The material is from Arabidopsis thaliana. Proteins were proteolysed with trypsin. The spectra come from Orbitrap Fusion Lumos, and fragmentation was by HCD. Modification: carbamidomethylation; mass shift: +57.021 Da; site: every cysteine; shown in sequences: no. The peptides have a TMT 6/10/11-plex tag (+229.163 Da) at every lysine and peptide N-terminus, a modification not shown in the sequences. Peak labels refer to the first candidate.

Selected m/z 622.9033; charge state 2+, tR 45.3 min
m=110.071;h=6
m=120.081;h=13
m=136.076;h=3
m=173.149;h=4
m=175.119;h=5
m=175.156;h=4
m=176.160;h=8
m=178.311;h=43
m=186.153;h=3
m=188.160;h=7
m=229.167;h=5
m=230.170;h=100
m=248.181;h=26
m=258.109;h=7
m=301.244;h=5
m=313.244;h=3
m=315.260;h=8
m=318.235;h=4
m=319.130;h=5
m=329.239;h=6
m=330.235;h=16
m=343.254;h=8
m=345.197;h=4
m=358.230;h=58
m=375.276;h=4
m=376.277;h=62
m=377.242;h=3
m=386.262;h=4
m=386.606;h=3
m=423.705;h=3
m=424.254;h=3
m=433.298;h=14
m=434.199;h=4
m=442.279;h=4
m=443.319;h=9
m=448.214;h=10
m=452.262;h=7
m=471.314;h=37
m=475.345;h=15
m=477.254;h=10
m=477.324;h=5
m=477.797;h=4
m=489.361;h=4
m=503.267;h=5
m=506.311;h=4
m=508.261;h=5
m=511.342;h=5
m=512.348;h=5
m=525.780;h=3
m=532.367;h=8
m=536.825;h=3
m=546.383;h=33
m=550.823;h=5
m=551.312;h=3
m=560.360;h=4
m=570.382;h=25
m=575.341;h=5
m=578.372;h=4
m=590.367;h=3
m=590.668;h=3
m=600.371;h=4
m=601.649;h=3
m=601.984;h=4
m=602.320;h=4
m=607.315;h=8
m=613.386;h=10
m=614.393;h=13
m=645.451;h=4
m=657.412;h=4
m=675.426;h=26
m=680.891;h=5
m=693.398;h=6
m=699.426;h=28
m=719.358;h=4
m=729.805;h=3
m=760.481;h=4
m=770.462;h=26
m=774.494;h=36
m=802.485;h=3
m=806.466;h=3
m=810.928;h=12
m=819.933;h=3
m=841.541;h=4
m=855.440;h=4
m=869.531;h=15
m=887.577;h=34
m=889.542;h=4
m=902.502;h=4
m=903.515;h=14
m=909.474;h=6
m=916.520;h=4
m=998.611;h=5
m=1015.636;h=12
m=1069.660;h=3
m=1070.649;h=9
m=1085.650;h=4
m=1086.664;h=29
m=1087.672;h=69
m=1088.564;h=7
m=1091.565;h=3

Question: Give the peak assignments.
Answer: 376.28 (y1+ +K) | 475.35 (y2+ +V) | 546.38 (y3+ +A) | 675.43 (y4+ +E) | 774.49 (y5+ +V) | 887.58 (y6+ +I) | 358.23 (b1+ +Q) | 471.31 (b2+ +I) | 570.38 (b3+ +V) | 699.43 (b4+ +E) | 770.46 (b5+ +A) | 869.53 (b6+ +V) | 657.41 (y4-H2O+) | 330.24 (a1+) | 443.32 (a2+) | 841.54 (a6+) | 614.39 (parent-NH3++) | 230.17 (intact tag)

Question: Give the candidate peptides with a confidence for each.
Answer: QIVEAVK
Assignment confidence: very high, 99%

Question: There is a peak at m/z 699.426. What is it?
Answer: Peak m/z 699.426 -> b4+: the first 4 residues (QIVE), charge 1+.

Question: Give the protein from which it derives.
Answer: Uroporphyrinogen decarboxylase 2, chloroplastic (HEME2, O22886), residues 276 to 282 (shared; other genes: 3).